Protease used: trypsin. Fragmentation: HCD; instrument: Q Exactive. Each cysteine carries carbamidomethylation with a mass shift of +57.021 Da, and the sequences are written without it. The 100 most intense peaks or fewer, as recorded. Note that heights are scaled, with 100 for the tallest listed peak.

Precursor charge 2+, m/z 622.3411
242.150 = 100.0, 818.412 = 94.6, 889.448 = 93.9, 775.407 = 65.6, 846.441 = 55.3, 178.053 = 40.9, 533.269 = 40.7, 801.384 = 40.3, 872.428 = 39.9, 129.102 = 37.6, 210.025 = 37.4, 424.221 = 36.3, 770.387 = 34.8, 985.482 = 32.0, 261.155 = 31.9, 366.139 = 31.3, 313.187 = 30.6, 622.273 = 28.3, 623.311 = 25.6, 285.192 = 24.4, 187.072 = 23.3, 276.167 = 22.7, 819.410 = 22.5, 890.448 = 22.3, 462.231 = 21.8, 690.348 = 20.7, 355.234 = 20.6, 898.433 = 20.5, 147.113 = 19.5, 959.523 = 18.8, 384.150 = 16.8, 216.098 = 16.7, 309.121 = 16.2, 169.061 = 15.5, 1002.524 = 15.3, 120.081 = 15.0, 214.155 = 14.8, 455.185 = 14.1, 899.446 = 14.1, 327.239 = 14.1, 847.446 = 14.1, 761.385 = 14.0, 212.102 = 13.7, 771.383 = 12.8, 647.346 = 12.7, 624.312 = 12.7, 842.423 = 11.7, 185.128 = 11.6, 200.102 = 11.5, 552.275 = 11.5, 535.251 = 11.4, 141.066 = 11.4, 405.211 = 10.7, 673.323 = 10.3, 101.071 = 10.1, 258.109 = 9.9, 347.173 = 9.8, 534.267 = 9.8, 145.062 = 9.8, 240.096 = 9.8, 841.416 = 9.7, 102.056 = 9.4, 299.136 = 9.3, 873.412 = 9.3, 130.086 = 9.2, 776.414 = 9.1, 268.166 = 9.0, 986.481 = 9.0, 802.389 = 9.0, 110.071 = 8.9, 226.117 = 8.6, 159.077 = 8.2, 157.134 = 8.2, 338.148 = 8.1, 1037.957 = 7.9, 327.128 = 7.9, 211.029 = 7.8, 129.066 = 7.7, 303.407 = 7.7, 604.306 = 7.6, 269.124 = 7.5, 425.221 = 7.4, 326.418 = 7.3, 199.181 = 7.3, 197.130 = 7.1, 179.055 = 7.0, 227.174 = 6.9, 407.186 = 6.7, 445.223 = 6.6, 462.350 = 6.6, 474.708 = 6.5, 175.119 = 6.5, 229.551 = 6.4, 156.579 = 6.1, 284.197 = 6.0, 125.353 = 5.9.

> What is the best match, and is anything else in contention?
1. AGIIAGAR[Deamidated]AGETR [90%]

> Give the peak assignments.
242.15	b3
818.41	y8
889.45	y9
533.27	y5
801.38	y8-NH3
872.43	y9-NH3
313.19	internal-IAGA
276.17	y2
819.41	y8 13C
890.45	y9 13C
462.23	y4
690.35	y6
355.23	b4
1002.52	y10
214.16	a3
327.24	a4
761.39	y7
200.10	internal-AGA
405.21	y3
673.32	y6-NH3
101.07	a2
258.11	internal-AGE
534.27	y5 13C
240.10	internal-AGE-H2O
102.06	E immonium
802.39	y8-NH3 13C
129.07	b2
445.22	y9++
175.12	y1
284.20	internal-GII

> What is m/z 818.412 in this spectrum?
m/z 818.412 is identified as y8, representing the last 8 residues (GARAGETR), charge 1+.

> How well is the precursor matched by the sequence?
m/z calculated: 622.3413. Resulting error: -0.3 ppm.